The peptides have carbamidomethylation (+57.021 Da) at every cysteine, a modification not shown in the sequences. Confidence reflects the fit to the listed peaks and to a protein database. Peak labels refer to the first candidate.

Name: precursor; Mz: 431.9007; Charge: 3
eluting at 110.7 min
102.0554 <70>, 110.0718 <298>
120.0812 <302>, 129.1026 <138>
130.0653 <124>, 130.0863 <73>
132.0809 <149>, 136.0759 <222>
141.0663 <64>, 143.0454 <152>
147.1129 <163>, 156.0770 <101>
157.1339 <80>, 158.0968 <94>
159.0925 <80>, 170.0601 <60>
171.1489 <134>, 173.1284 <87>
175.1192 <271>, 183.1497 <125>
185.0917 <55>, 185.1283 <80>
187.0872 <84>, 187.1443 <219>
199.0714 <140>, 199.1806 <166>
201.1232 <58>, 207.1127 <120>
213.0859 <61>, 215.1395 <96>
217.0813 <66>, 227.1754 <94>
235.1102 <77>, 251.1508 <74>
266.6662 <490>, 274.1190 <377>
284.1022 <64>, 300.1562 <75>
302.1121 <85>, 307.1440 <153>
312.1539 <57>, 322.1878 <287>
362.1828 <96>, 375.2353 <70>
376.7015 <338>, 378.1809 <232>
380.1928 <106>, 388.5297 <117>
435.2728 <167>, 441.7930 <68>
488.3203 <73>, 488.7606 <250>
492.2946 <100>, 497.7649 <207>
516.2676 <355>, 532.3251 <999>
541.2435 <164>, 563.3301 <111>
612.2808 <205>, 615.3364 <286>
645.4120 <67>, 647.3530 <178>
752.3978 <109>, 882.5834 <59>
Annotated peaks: 147.11 y1+, 307.14 y2+, 378.18 y3+, 541.24 y4+, 612.28 y5+, 227.18 b2+, 129.10 y1-H2O+, 130.09 y1-NH3+, 199.18 a2+, 136.08 immonium Y
Peptide call: LILADGVAYACK 0.90
Mods: only the fixed ones; Monoisotopic mass: 1292.6799 Da; Precursor mass error: +0.3 ppm; Backbone bonds with an ion: 6 of 11; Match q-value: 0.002; Protein's organism: Gallus gallus

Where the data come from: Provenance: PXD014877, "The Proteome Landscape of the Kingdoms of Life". Sample conditions: organism: Gallus gallus; fraction: high-pH fraction 7. The digestion used trypsin. Fragmentation by HCD; spectra measured on Q Exactive.